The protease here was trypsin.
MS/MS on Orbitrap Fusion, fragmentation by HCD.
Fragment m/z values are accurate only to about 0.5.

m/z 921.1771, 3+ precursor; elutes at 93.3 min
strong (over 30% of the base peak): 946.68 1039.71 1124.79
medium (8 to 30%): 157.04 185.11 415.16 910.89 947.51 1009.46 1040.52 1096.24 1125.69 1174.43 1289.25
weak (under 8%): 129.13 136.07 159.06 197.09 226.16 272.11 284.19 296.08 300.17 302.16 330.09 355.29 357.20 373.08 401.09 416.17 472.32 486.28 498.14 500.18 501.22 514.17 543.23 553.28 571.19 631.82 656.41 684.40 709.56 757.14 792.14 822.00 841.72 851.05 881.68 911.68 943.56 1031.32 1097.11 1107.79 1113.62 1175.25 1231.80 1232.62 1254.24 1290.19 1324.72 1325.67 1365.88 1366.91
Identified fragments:
mz,ion
943.56,y(8)
472.32,y(8)^2+
792.14,y(14)^2+
841.72,y(15)^2+
946.68,y(17)^2+
1039.71,y(18)^2+
1096.24,y(19)^2+
1124.79,y(20)^2+
1174.43,y(21)^2+
1231.80,y(22)^2+
1289.25,y(23)^2+
1324.72,y(24)^2+
185.11,b(2)
300.17,b(3)
415.16,b(4)
514.17,b(5)
571.19,b(6)
684.40,b(7)
553.28,b(6)-18
272.11,a(3)
157.04,a(2) or y(1)-18
136.07,imm(Y)
159.06,imm(W)
Top candidate: LADDVGIWPLVVIRGDVHYVQIGAR
Chance of being right: 0.99
Modified residues: none | Formula: C127H201N35O34 | Precursor mass error: +0.7 ppm | Order not fixed by the main ion series: P9-L10, V12-V17, H18-R25